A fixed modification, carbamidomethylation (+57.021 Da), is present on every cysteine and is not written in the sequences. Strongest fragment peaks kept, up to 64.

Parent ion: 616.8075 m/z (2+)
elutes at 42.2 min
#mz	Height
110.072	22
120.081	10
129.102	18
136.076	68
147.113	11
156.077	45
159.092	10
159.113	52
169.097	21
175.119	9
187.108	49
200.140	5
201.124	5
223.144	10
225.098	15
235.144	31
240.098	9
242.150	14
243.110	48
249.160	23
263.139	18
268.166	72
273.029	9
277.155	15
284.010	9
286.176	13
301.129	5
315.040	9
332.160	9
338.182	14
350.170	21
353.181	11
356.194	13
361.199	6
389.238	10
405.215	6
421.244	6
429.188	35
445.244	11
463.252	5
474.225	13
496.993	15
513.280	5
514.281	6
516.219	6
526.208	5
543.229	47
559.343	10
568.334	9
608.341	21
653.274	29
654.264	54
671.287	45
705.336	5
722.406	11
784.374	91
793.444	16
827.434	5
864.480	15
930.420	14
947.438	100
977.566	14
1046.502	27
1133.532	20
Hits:
#1 VSVYLQNWSH	very strong
Modified residues: none
Molecular formula: C57H81N15O16
Calculated monoisotopic mass: 1231.5986 Da
Precursor mass error: +1.5 ppm
Intensity explained: 78%
Organism: Homo sapiens
Measured neutral mass: 1231.600 Da
Order not fixed by the main ion series: none
Ion assignments: 110.072 is imm H; 136.076 is imm Y; 156.077 is y1; 159.092 is imm W; 159.113 is a2; 169.097 is b2-H2O; 187.108 is b2; 225.098 is y2-H2O; 235.144 is internal-VY-CO; 242.150 is internal-LQ; 243.110 is y2; 249.160 is internal-YL-CO; 263.139 is internal-VY; 268.166 is b3-H2O; 277.155 is internal-YL; 286.176 is b3; 301.129 is internal-NW; 332.160 is internal-SVY-H2O; 350.170 is internal-SVY; 356.194 is internal-LQN; 405.215 is internal-YLQ; 429.188 is y3; 463.252 is internal-SVYL; 474.225 is y7 2+; 516.219 is internal-QNWS; 526.208 is y4-NH3; 543.229 is y4; 653.274 is y5-H2O; 654.264 is y5-NH3; 671.287 is y5; 784.374 is y6; 930.420 is y7-NH3; 947.438 is y7; 1046.502 is y8; 1133.532 is y9

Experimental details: Sample organism: Homo sapiens. The peptide ions were fragmented by HCD.